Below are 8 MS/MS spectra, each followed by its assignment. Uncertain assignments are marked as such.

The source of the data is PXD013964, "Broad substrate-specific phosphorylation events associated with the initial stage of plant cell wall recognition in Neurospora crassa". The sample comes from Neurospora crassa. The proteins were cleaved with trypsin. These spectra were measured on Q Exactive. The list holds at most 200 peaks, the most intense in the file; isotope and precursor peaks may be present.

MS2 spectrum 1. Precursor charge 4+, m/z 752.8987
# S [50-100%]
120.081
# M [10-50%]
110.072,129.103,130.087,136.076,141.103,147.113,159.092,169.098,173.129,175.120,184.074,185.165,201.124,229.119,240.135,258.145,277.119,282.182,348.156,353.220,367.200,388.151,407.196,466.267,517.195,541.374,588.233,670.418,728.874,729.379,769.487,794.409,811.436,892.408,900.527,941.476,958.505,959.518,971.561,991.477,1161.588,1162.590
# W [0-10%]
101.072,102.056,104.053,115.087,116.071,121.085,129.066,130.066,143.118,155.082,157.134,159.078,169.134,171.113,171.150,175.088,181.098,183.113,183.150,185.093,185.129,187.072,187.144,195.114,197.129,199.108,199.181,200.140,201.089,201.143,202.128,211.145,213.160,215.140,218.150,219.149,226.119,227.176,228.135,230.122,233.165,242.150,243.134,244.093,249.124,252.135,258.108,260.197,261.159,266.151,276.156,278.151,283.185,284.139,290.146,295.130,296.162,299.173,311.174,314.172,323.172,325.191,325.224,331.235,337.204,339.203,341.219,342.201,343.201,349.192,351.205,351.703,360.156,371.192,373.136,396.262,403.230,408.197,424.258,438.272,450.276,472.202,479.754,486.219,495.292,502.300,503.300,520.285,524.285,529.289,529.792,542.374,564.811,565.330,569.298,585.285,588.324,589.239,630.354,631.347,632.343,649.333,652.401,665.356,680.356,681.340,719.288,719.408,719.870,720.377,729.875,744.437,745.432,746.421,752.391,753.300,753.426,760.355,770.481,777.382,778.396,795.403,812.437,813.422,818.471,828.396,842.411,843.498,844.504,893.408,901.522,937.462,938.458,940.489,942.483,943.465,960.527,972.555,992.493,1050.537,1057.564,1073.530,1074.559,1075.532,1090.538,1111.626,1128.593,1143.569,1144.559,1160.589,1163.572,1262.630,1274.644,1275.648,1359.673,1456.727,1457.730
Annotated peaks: y1 147.113, y2 276.156, y3 407.196, y4 520.285, y5 649.333, y6 777.382, y7 892.408, y8 991.477, y9 1090.538, y10 1161.588, y11 1262.630, y12 1359.673, y12 2+ 680.356, y13 1456.727, y13 2+ 728.874, y18 2+ 940.489, b2 213.160, b6 569.298, b8 811.436, b9 958.505, b10 1057.564, b11 1128.593, y1-H2O 129.103, y1-NH3 130.087, y2-H2O 258.145, y2-NH3 2+ 130.066, y4-NH3 2+ 252.135, y6-NH3 760.355, y9-NH3 1073.530, y10-H2O 1143.569, y13-H2O 2+ 719.870, b4-NH3 367.200, b7-NH3 665.356, b8-NH3 794.409, b9-NH3 941.476, a2 185.165, int(AAP) 240.135, int(VAA) 242.150, int(APP) 266.151, int(PPT-H2O) 278.151, int(PAL) 282.182, int(PPT) 296.162, int(NAL) 299.173, int(AAPA) 311.174, int(ALE) 314.172, int(VAAP) 339.203, int(APAL) 353.220, int(QEL) 371.192, int(DQE) 373.136, int(PPTAV) 466.267, int(VDQE) 472.202, int(DQEL) 486.219, immonium Q 101.072, immonium E 102.056, immonium M 104.053, immonium F 120.081, immonium F M+1 121.085, int(PAL) M+1 283.185, y3 M+1 408.197, y13-H2O 2+ M+1 720.377, y13 2+ M+1 729.379, y13 2+ M+2 729.875, b8 M+1 812.437, y7 M+1 893.408, b9-NH3 M+1 942.483, y10 M+1 1162.590, y13 M+1 1457.730
Candidate peptides:
1. LVGNNALEFVAAPALAPPTAVVDQELMEK with an M+1 precursor	0.98
Chemical formula: C135H219N33O42S; Intensity explained: 43%; Order taken from the database: L1-V2, G3-A6, L7-E8, A12-A16

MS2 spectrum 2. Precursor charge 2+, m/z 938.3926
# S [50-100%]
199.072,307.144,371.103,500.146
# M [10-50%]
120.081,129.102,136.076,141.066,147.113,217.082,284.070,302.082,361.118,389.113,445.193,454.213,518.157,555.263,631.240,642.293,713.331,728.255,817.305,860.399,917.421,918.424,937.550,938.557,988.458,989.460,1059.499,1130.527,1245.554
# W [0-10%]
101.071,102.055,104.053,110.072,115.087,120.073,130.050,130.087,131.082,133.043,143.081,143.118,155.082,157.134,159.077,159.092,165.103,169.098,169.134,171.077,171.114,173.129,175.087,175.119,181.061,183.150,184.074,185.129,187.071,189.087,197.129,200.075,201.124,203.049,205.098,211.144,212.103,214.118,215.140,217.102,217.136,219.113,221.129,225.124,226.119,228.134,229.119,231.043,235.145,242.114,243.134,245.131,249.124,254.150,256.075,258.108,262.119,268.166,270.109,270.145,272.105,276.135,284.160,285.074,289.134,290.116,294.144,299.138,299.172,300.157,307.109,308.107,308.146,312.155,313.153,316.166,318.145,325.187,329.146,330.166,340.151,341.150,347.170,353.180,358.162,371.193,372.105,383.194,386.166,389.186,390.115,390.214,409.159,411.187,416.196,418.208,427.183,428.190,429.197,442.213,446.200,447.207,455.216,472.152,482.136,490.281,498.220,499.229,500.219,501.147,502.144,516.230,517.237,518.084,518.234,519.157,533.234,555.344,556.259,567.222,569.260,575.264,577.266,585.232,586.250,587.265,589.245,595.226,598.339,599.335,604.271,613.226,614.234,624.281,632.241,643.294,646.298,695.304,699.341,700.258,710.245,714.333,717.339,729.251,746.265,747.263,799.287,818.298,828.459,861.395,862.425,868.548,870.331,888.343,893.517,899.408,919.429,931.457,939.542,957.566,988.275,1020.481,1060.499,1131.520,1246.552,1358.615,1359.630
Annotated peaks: y1 147.113, y2 307.144, y3 454.213, y4 555.263, y5 642.293, y6 713.331, y7 860.399, y8 917.421, y9 988.458, y10 1059.499, y11 1130.527, y12 1245.554, b2 231.043, b3 302.082, b4 389.113, b5 518.157, b6 631.240, b7 746.265, b8 817.305, b9 888.343, y1-H2O 129.102, y1-NH3 130.087, y2-H2O 289.134, y2-NH3 290.116, y5-H2O 624.281, y8-H2O 899.408, b3-H2O 284.070, b4-H2O 371.103, b5-H2O 500.146, b6-H2O 613.226, b7-H2O 728.255, b8-H2O 799.287, b9-H2O 870.331, a2 203.049, a4 361.118, int(AA-CO) 115.087, int(SA-CO) 131.082, int(SA-H2O) 141.066, int(AA) 143.081, int(SA) 159.077, int(ST-H2O) 171.077, int(DA) 187.071, int(ST) 189.087, int(SE-H2O) 199.072, int(LD-CO) 201.124, int(GF) 205.098, int(AAA) 214.118, int(EL-CO) 215.140, int(SE) 217.082, int(FA) 219.113, int(TF-CO) 221.129, int(EL-H2O) 225.124, int(LD) 229.119, int(EL) 243.134, int(TF) 249.124, int(DAA) 258.108, int(AGF) 276.135, int(LDA) 300.157, int(FC[Carbamidomethyl]) 308.107, int(SEL-H2O) 312.155, int(DAAA) 329.146, int(SEL) 330.166, int(ELD-H2O) 340.151, int(AAGF) 347.170, int(ELD) 358.162, int(LDAA) 371.193, int(ELDA) 429.197, int(SELD) 445.193, immonium E 102.055, immonium F 120.081, immonium C(cam) 133.043, int(SE-H2O) M+1 200.075, b3-H2O M+1 285.074, y2 M+1 308.146, b4-H2O M+1 372.105, b4 M+1 390.115, int(SELD) M+1 446.200, int(SELD) M+2 447.207, y3 M+1 455.216, b5-H2O M+1 501.147, b5 M+1 519.157, b6-H2O M+1 614.234, b6 M+1 632.241, y5 M+1 643.294, y6 M+1 714.333, b7 M+1 747.263, y7 M+1 861.395, y8 M+1 918.424, y8 M+2 919.429, y9 M+1 989.460, y10 M+1 1060.499, y12 M+1 1246.552
Candidate peptides:
1. C[Pyro-carbamidomethyl]SASELDAAAGFASTFC[Carbamidomethyl]K	0.75

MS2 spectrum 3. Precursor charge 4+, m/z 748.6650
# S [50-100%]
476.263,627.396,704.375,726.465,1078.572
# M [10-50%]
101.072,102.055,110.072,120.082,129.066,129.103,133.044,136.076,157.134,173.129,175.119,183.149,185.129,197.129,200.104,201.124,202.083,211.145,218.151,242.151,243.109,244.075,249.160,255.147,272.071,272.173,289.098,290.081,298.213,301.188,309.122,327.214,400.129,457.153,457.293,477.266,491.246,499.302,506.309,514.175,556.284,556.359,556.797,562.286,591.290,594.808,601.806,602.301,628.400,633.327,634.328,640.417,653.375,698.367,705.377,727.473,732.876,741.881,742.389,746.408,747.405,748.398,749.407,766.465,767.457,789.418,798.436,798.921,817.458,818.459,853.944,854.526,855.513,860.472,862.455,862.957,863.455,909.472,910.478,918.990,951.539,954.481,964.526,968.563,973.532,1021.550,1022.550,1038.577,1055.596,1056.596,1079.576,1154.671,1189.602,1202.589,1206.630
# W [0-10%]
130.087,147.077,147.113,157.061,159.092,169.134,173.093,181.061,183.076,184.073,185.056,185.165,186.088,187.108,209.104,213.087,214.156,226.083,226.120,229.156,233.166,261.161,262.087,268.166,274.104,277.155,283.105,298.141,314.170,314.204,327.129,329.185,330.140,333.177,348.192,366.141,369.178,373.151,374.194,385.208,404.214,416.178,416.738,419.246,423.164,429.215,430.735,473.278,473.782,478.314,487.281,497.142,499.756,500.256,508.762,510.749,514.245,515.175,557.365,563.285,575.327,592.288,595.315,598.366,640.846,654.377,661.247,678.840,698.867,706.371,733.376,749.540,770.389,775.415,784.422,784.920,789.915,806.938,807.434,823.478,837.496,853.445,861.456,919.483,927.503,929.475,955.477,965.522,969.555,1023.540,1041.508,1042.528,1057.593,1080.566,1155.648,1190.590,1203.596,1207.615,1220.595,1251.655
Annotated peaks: y1 147.113, y3 301.188, y4 457.293, y5 556.359, y6 627.396, y6 2+ 314.204, y7 726.465, y8 854.526, y9 968.563, y10 1055.596, y11 1154.671, y21 3+ 742.389, b2 185.129, b3 298.213, b5 506.309, b6 653.375, b7 766.465, b8 823.478, b12 2+ 640.846, b13 2+ 698.367, b14 2+ 741.881, b15 2+ 798.436, b16 2+ 862.455, b17 2+ 918.990, y1-H2O 129.103, y1-NH3 130.087, y2-NH3 187.108, y8-NH3 837.496, y8-NH3 2+ 419.246, y9-NH3 951.539, y9-NH3 2+ 476.263, y10-NH3 1038.577, b14-H2O 2+ 732.876, b15-H2O 2+ 789.418, b16-H2O 2+ 853.445, b16-NH3 2+ 853.944, a2 157.134, a5 478.314, int(ADS) 274.104, int(AVR) 327.214, int(SLQ) 329.185, int(SNQ) 330.140, immonium Q 101.072, immonium E 102.055, immonium H 110.072, immonium F 120.082, y5 M+1 557.365, y6 M+1 628.400, b6 M+1 654.377, b13 2+ M+1 698.867, y7 M+1 727.473, b14-H2O 2+ M+1 733.376, b15-H2O 2+ M+1 789.915, b16 2+ M+1 862.957, b16 2+ M+2 863.455, y10 M+1 1056.596, y10 M+2 1057.593
Candidate peptides:
1. ALLAHFLGKEEADSLQIVSNQVAVRPGK with an M+1 precursor	0.99
Chemical formula: C133H220N38O40; Intensity explained: 39%; Order taken from the database: A1-L2, A4-H5, K9-A12, P26-G27

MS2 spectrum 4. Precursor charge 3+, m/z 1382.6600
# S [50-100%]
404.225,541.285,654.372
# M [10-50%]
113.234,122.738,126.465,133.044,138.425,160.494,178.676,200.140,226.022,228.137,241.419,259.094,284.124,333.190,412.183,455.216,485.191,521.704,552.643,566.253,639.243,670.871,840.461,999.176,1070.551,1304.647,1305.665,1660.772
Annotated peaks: y3 333.190, y4 404.225, y5 541.285, y6 654.372, y8 840.461, y10 1070.551, y12 1304.647, b2 228.137, b5-NH3 485.191, a2 200.140, int(PEVE) 455.216, immonium C(cam) 133.044
Candidate peptides:
1. QVC[Carbamidomethyl]GGTAEGQDGN[Deamidated]LLTPEVEESVLGLADSFTESVLHAASR with an M+1 precursor	0.25
2. QVC[Carbamidomethyl]GGTAEGQDGNLLTPEVEESVLGLADSFTESVLHAASR with an M+2 precursor	0.25
3. QVC[Carbamidomethyl]GGTAEGQ[Deamidated]DGNLLTPEVEESVLGLADSFTESVLHAASR with an M+1 precursor	0.05

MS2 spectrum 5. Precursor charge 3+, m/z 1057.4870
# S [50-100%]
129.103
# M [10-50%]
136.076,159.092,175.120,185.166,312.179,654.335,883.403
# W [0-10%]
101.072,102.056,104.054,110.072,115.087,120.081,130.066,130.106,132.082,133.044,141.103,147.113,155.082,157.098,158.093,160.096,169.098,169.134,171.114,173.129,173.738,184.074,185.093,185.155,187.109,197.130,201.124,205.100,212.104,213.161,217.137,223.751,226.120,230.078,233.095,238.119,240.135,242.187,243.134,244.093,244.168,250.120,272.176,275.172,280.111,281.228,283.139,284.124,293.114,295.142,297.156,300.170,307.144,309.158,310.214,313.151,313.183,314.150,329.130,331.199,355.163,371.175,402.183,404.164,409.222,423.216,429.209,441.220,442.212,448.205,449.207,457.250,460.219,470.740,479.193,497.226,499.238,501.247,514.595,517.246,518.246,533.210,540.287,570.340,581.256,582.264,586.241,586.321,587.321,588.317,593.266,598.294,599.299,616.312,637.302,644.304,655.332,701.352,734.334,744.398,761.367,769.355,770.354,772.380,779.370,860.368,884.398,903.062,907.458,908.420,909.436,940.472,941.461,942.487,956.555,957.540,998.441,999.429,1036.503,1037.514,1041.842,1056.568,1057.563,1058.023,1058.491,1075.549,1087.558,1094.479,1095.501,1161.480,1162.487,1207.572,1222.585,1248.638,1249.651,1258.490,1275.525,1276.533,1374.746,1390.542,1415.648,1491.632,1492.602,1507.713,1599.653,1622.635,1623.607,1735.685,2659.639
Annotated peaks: y1 175.120, y2 312.179, y3 441.220, y4 540.287, y5 654.335, y6 769.355, y7 883.403, y7 2+ 442.212, y8 998.441, y9 1161.480, y9 2+ 581.256, y10 1275.525, y11 1390.542, y12 1491.632, y13 1622.635, b2 213.161, b10 956.555, b12 1248.638, y1-NH3 158.093, y3-H2O 423.216, y5-NH3 637.302, y10-NH3 1258.490, b12-NH3 2+ 616.312, a2 185.166, int(PGG) 212.104, int(PGGT) 313.151, int(PGGTF) 460.219, int(YEW) 479.193, immonium E 102.056, immonium M 104.054, immonium H 110.072, immonium F 120.081, immonium Y 136.076, immonium W 159.092, immonium W M+1 160.096, y2 M+1 313.183, y6 M+1 770.354, y9 M+1 1162.487, b12 M+1 1249.651, y10 M+1 1276.533
Candidate peptides:
1. VLKPGGTFGVYEWLMTDNYDNDNVEHR with an M+1 precursor	0.98
Chemical formula: C141H205N37O45S; Intensity explained: 39%; Order taken from the database: V1-L2, K3-V10, Y11-E12, W13-L14

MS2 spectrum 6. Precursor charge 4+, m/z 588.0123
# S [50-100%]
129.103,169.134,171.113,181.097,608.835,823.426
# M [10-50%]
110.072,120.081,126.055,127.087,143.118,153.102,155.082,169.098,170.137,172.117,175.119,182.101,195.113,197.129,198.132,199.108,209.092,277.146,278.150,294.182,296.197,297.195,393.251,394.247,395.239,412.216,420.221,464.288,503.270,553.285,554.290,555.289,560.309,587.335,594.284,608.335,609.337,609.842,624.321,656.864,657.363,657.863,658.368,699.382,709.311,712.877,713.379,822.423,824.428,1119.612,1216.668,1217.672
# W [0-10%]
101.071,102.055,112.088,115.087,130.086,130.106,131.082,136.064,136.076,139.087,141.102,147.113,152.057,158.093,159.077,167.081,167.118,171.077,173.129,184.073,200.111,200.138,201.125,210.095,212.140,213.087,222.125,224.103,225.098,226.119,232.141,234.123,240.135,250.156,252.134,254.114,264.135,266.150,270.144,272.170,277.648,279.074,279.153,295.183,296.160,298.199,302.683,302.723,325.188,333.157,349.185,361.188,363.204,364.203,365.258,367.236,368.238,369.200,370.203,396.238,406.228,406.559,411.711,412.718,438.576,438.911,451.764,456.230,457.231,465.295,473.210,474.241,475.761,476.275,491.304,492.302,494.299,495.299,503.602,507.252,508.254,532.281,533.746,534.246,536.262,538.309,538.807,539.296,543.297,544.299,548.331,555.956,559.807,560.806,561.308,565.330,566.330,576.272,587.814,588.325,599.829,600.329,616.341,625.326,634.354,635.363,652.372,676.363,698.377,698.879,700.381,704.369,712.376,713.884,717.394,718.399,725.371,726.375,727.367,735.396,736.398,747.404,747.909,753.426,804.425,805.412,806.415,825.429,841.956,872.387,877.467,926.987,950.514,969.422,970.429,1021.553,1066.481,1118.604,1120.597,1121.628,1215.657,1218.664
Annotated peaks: y1 175.119, y3 349.185, y4 420.221, y5 507.252, y6 594.284, y7 709.311, y9 969.422, y10 1066.481, y10 2+ 533.746, b2 171.113, y1-NH3 158.093, y6-H2O 576.272, b2-H2O 153.102, b3-H3PO4 240.135, a2 143.118, immonium Q 101.071, immonium H 110.072, immonium R-NH3 112.088, immonium Y 136.076, b2 M+1 172.117, y5 M+1 508.254, y10 2+ M+1 534.246, y9 M+1 970.429
Candidate peptides:
1. AVS[Phospho]PSHLQTSHGPPYDSSASSR with an M+1 precursor	0.40
2. AVSPSHLQTS[Phospho]HGPPYDSSASSR with an M+1 precursor	0.15
3. AVSPS[Phospho]HLQTSHGPPYDSSASSR with an M+1 precursor	0.15
4. AVSPSHLQT[Phospho]SHGPPYDSSASSR with an M+1 precursor	0.15

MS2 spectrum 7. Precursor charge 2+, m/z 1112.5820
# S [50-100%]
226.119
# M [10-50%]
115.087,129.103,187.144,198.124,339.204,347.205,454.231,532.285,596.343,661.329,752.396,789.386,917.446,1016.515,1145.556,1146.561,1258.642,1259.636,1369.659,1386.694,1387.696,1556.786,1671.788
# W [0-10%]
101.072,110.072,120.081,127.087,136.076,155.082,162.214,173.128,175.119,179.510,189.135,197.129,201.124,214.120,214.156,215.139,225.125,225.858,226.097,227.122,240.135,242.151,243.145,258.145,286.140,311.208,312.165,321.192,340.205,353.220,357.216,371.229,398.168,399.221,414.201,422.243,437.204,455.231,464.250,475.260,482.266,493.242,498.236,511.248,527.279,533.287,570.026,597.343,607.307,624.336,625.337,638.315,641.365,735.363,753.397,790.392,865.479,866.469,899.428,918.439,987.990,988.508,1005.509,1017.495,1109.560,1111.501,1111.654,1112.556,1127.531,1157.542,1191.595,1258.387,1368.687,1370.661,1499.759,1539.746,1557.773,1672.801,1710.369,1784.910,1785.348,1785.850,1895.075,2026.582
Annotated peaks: y1 189.135, y3 347.205, y4 475.260, y5 532.285, y6 661.329, y7 789.386, y8 917.446, y9 1016.515, y10 1145.556, y11 1258.642, y12 1386.694, y14 1556.786, y16 1784.910, y18 2+ 1005.509, b2 215.139, y8-H2O 899.428, y10-H2O 1127.531, y12-H2O 1368.687, y12-NH3 1369.659, b2-H2O 197.129, b4-H2O 422.243, a2 187.144, int(PQ-CO) 198.124, int(QL-CO) 214.156, int(PQ) 226.119, int(QL) 242.151, int(LDG) 286.140, int(IPQ) 339.204, int(LDGL) 399.221, int(QLDG) 414.201, int(PQLD) 454.231, int(PQLDG) 511.248, int(PQLDGL) 624.336, immonium Q 101.072, int(PQ) M+1 227.122, int(IPQ) M+1 340.205, int(PQLD) M+1 455.231, y5 M+1 533.287, int(PQLDGL) M+1 625.337, y7 M+1 790.392, y10 M+1 1146.561, y11 M+1 1259.636, y12-NH3 M+1 1370.661, y12 M+1 1387.696
Candidate peptides:
1. TIPQLDGLQIEVQQEGQGTR[Methyl]	0.80

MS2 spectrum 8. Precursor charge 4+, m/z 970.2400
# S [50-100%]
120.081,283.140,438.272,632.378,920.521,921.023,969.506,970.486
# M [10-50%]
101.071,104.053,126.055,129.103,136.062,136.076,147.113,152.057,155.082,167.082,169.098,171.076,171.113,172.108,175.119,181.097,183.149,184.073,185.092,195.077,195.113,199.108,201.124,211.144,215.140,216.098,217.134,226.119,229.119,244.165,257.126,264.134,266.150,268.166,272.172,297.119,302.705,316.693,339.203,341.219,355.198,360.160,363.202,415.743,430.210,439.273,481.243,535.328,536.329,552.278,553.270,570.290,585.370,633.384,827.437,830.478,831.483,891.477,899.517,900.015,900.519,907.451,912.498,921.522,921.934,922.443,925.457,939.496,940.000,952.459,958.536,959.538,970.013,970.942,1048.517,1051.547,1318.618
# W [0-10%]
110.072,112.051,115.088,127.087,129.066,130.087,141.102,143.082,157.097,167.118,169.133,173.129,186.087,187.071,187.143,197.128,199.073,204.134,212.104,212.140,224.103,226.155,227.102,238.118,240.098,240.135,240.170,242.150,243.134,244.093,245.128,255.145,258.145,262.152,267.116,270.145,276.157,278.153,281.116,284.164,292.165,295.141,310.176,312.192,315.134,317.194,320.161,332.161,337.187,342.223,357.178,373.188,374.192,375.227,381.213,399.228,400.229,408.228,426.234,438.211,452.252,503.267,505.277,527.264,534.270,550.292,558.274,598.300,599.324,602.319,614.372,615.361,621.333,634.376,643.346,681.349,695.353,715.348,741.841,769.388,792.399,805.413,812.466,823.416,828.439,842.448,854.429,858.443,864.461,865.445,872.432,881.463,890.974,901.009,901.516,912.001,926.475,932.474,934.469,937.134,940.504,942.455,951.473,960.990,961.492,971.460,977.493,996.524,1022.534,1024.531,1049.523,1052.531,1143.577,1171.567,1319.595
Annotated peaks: y1 147.113, y2 244.165, y3 341.219, y3 2+ 171.113, y4 438.272, y5 535.328, y5 2+ 268.166, y6 632.378, y6 2+ 316.693, y8 830.478, y8 2+ 415.743, y10 958.536, y17 2+ 842.448, y18 2+ 890.974, y19 2+ 939.496, b2 216.098, b6 570.290, y1-H2O 129.103, y1-NH3 130.087, y2-H2O 226.155, y8-H2O 812.466, y12-NH3 2+ 599.324, b2-NH3 199.073, b3-H2O 295.141, b5-H2O 481.243, b6-H2O 552.278, int(PAG) 226.119, int(SVA-H2O) 240.135, int(GIA) 242.150, int(QGA) 257.126, int(SVA) 258.145, int(PPA) 266.150, int(APT) 270.145, int(PGQ) 283.140, int(PPP) 292.165, int(PLT) 312.192, int(PGIA) 339.203, int(PSVA) 355.198, int(PPPA) 363.202, int(PFQ) 373.188, int(PGIAS) 426.234, int(FPGQ) 430.210, int(PSVAP) 452.252, int(PFPGQ) 527.264, int(PAGPFQ) 598.300, immonium Q 101.071, immonium F 120.081, y6 2+ M+1 317.194, y3 M+1 342.223, y4 M+1 439.273, y5 M+1 536.329, y6 M+1 633.384, y8 M+1 831.483, y18 2+ M+1 891.477, y19 2+ M+1 940.000, y19 2+ M+2 940.504, y10 M+1 959.538
Candidate peptides:
1. NTPSVAPLTS[Phospho]PFPGQPGIASPPPAGPFQQGAPTPPPPPK with an M+1 precursor	0.45
2. NTPSVAPLTSPFPGQPGIAS[Phospho]PPPAGPFQQGAPTPPPPPK with an M+1 precursor	0.30
3. NTPSVAPLT[Phospho]SPFPGQPGIASPPPAGPFQQGAPTPPPPPK with an M+1 precursor	0.05